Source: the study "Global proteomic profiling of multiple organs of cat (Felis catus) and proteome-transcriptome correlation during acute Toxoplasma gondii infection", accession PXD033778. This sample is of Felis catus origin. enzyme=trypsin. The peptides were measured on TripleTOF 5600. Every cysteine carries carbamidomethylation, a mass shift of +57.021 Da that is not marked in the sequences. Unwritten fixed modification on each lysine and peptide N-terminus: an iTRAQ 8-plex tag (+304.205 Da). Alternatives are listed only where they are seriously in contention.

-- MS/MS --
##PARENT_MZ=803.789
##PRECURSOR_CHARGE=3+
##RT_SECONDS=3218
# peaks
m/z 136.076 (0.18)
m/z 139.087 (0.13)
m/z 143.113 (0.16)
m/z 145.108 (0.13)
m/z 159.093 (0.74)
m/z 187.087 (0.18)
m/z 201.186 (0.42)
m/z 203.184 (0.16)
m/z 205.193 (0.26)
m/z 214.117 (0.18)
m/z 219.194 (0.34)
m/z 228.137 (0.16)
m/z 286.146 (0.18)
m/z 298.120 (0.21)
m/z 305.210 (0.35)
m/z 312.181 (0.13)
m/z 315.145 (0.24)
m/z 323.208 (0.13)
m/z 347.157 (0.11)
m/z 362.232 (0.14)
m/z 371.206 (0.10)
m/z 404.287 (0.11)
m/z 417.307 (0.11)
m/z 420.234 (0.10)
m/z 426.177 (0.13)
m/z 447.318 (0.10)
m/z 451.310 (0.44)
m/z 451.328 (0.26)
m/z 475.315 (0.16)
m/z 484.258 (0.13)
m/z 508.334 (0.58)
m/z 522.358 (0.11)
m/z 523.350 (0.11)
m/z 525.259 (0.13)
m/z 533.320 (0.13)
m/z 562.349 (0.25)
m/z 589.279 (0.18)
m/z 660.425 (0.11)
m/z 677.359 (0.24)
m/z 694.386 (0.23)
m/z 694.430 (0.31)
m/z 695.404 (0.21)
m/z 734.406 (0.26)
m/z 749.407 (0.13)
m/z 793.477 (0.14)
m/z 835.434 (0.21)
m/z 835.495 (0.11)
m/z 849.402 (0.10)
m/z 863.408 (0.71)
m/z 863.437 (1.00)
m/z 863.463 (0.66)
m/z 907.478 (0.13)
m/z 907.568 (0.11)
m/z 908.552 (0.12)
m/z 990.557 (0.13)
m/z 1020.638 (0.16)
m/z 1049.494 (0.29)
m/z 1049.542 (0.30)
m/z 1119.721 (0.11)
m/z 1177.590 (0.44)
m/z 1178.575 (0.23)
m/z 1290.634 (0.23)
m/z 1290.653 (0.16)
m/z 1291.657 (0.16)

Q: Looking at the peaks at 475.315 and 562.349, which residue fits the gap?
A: The separation is 87.034, consistent with serine (S) at residue mass 87.032.

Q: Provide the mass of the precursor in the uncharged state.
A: 2408.345 Da, from (m/z − 1.00728) × 3.

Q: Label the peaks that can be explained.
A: y1 = 451.310 | y2 = 508.334 | y3 = 694.430 | y4 = 793.477 | b1 = 362.232 | b2 = 475.315 | b3 = 562.349 | b5 = 734.406 | b6 = 863.437 | b7 = 1049.494 | b8 = 1177.590 | b9 = 1290.653 | a2 = 447.318 | Imm-W = 159.093 | cleaved tag = 305.210 | b9 isotope = 1291.657

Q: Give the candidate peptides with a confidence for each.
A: GLSDGEWQLVLNVWGK
Posterior probability: 0.90
Close rivals: none close